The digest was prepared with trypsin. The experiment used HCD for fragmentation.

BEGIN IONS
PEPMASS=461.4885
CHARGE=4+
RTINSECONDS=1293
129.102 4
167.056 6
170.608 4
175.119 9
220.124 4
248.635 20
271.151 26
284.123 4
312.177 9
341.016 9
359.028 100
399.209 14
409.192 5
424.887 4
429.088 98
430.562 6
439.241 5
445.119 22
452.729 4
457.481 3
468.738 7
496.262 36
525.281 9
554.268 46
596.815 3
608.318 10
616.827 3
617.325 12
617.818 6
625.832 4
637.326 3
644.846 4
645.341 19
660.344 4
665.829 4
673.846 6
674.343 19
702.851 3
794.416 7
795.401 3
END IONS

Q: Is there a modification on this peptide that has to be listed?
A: Yes, list deamidation on Q7.

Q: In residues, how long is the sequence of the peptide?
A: The peptide is 16 residues long.

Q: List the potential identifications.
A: RNPADPQ(+0.98)RIPSNPSHR (90%); or RNPADPQRIPSN(+0.98)PSHR (5%)
Same sequence; the site is what is uncertain.

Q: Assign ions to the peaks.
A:
ion	m/z
y1	175.119
y2	312.177
y3	399.209
y4	496.262
y4^2	248.635
y10^2	596.815
y11^2	645.341
y11^3	430.562
y12^2	702.851
b2	271.151
b4	439.241
b4^2	220.124
b5	554.268
b8^2	468.738
b9^2	525.281
b11^2	617.325
b12^2	674.343
b11-H2O^2	608.318
b12-NH3^2	665.829
int. PAD	284.123

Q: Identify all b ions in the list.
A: b2, b4, b5, b8, b9, b11 and b12.

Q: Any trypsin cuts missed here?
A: Missed cleavages: 2; C-terminal to R1 and R8.

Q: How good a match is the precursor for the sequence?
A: By calculation the m/z is 461.4884, which means an error of +0.2 ppm.